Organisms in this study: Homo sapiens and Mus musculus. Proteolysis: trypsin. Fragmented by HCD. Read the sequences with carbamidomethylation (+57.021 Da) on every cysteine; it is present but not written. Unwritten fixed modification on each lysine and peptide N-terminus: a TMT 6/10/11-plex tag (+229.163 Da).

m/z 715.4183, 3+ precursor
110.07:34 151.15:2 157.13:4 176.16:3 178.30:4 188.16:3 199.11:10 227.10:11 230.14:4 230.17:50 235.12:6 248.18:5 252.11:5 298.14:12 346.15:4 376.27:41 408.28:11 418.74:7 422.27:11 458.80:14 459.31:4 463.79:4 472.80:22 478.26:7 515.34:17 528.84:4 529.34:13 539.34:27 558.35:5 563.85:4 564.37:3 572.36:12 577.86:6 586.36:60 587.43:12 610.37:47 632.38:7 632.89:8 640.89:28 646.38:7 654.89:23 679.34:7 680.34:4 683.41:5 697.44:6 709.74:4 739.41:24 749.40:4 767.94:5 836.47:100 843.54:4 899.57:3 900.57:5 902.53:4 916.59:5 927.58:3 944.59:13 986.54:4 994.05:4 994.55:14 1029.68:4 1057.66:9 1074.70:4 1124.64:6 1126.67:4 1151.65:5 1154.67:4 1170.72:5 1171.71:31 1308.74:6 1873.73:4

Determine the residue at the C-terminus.
Lysine, K.

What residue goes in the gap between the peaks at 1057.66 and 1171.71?
The difference is 114.05, which corresponds to asparagine (N), residue mass 114.04.

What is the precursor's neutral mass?
Result 2143.233 Da; calc: (m/z − 1.00728) × 3.

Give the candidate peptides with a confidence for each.
KQQTLNHPEAYK
Estimated confidence: confident

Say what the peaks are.
* 110.07 = Imm-H
* 199.11 = internal PE-CO
* 227.10 = internal PE
* 230.17 = tag ion
* 235.12 = internal HP
* 252.11 = internal NH
* 298.14 = internal PEA
* 376.27 = y1
* 418.74 = y5^2+
* 422.27 = b3^2+
* 463.79 = b4-H2O^2+
* 472.80 = b4^2+
* 478.26 = y6-H2O^2+
* 529.34 = b5^2+
* 539.34 = y2
* 586.36 = b6^2+
* 587.43 = b1
* 610.37 = y3
* 646.38 = b7-NH3^2+
* 654.89 = b7^2+
* 709.74 = parent-NH3^3+
* 739.41 = y4
* 767.94 = b9^2+
* 836.47 = y5
* 843.54 = b3
* 916.59 = a4
* 944.59 = b4
* 1029.68 = a5
* 1057.66 = b5
* 1171.71 = b6

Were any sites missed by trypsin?
Yes, 1: after K1.

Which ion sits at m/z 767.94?
That peak, m/z 767.94, is b9^2+: the first 9 residues (KQQTLNHPE), charge 2+.